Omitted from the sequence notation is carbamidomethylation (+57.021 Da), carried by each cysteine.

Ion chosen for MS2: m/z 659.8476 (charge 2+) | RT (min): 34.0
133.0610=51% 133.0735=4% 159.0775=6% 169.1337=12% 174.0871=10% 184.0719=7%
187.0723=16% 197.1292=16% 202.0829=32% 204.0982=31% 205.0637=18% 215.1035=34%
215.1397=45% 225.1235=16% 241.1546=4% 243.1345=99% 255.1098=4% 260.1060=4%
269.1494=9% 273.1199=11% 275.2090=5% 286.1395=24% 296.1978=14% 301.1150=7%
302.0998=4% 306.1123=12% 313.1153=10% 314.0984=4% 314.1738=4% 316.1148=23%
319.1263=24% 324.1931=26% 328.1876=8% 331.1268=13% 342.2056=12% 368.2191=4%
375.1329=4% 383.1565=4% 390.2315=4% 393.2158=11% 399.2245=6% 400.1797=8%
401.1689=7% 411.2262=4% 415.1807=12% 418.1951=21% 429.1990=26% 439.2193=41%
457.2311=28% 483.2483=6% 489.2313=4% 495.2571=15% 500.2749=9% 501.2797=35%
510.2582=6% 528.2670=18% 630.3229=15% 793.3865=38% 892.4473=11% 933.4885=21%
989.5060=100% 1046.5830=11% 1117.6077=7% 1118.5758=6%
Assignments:
202.0829,b(2)
933.4885,y(8)
273.1199,b(3)
1046.5830,y(9)
174.0871,a(2)
1117.6077,y(10)
184.0719,b(2)-H2O
275.2090,y(2)
255.1098,b(3)-H2O
390.2315,y(3)
Top hit: NSAISDIEVDKK - 55%

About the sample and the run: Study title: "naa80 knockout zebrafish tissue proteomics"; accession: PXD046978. The sample was prepared from Danio rerio. Experimental condition: material: gut; genotype: wild type. Digested with trypsin. The measurements used Orbitrap Exploris 480 as the mass spectrometer and HCD for fragmentation.